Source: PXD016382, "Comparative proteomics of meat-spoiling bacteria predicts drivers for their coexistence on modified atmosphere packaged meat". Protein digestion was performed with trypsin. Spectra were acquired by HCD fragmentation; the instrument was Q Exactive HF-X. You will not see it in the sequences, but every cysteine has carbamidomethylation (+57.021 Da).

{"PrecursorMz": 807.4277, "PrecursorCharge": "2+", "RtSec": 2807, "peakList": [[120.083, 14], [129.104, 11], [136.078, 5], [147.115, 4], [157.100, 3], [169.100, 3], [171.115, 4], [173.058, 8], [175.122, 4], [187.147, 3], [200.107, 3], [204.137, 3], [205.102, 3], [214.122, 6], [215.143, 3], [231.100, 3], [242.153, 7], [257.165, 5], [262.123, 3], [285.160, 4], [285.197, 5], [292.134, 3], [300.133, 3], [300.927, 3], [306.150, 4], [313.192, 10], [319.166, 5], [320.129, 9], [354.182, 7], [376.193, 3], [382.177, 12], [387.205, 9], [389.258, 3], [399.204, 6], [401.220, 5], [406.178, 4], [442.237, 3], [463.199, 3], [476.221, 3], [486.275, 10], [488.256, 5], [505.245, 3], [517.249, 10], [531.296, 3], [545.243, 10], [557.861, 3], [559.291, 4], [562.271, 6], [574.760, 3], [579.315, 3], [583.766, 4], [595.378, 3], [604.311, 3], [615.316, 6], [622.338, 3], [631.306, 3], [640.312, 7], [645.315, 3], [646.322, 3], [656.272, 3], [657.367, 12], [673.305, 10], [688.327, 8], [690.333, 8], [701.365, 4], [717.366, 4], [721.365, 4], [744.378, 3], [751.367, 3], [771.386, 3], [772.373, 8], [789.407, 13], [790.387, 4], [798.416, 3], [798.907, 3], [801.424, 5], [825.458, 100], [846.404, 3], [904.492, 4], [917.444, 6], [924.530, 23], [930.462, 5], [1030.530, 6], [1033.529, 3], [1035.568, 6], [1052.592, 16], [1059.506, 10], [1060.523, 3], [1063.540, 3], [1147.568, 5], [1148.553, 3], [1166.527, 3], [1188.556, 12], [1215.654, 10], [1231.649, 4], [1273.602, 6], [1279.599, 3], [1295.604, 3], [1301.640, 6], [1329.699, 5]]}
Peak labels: 231.100 (y2) | 387.205 (y3) | 486.275 (y4) | 615.316 (y5) | 825.458 (y7) | 924.530 (y8) | 1052.592 (y9) | 1215.654 (y10) | 1329.699 (y11) | 157.100 (b2) | 214.122 (b3) | 285.160 (b4) | 399.204 (b5) | 562.271 (b6) | 690.333 (b7) | 789.407 (b8) | 1035.568 (y9-NH3) | 382.177 (b5-NH3) | 545.243 (b6-NH3) | 673.305 (b7-NH3) | 771.386 (b8-H2O) | 772.373 (b8-NH3) | 129.104 (a2) | 257.165 (a4) | 292.134 (int. YQ) | 300.133 (int. GGAN) | 406.178 (int. NYQ) | 488.256 (int. YQVP) | 505.245 (int. NYQV) | 136.078 (Imm-Y)
Call: VGGANYQVPIEVRPD (99%)
Modified residues: none; Calculated monoisotopic mass: 1612.8209 Da; Explained intensity: 50%; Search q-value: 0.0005; Protein: Small ribosomal subunit protein uS7 (rpsG, A0A1D2LJ94); Location: 80-94; Neutral mass: 1612.841 Da; Specificity: one end was not made by the enzyme